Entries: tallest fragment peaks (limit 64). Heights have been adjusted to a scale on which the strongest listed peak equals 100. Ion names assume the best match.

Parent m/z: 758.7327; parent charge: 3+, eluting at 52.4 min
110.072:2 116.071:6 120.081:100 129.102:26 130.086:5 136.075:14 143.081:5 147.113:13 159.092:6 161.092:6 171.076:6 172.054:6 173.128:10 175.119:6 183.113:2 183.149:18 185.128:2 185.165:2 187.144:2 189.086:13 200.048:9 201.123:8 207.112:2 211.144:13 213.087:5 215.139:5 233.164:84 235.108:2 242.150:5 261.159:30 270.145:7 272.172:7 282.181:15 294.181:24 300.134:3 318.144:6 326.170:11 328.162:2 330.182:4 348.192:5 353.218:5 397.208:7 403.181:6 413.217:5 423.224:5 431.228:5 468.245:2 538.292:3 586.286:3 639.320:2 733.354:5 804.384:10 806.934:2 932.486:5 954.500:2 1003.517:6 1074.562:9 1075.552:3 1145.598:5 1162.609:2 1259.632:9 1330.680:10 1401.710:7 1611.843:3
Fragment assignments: [(147.11, "y1 +K"), (294.18, "y2 +F"), (423.22, "y3 +E"), (586.29, "y4 +Y"), (733.35, "y5 +F"), (804.38, "y6 +A"), (932.49, "y7 +K"), (1003.52, "y8 +A"), (1074.56, "y9 +A"), (1145.60, "y10 +A"), (1259.63, "y11 +N"), (1330.68, "y12 +A"), (1401.71, "y13 +A"), (1611.84, "y15 +PL"), (261.16, "b2 +LF"), (348.19, "b3 +S"), (129.10, "y1-H2O"), (130.09, "y1-NH3"), (330.18, "b3-H2O"), (431.23, "b4-H2O"), (233.16, "a2"), (143.08, "int. AA"), (161.09, "int. ST-CO"), (171.08, "int. ST-H2O"), (173.13, "int. TV-CO"), (183.11, "int. TV-H2O"), (183.15, "int. PL-CO"), (185.13, "int. LA"), (189.09, "int. ST"), (201.12, "int. TV"), (207.11, "int. FS-CO"), (211.14, "int. PL"), (213.09, "int. DP"), (235.11, "int. FS"), (282.18, "int. PLA"), (326.17, "int. DPL"), (328.16, "int. AANA"), (353.22, "int. PLAA"), (397.21, "int. DPLA"), (403.18, "int. STVD"), (120.08, "Imm-F"), (136.08, "Imm-Y")]
Candidate sequences:
  LFSTVDPLAANAAAKAFYEFK (very strong, 99%)
Elemental formula: C108H160N24O30; Precursor error: +1.3 ppm; Matched intensity: 85%; Backbone bonds with an ion: 16 of 20; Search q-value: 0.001; Protein match: Peridinin-chlorophyll a-binding protein (PCP, A0A2U8YM09); Residues: 338-358; Observed mass: 2273.176 Da

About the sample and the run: The biological material was derived from Prorocentrum donghaiense. Sample details: material: cells (field phytoplankton); setting: coastal sea, dinoflagellate bloom area; extract: tryptic peptides, high-pH reversed-phase fraction. Enzyme: trypsin. Acquired on Q Exactive HF with HCD.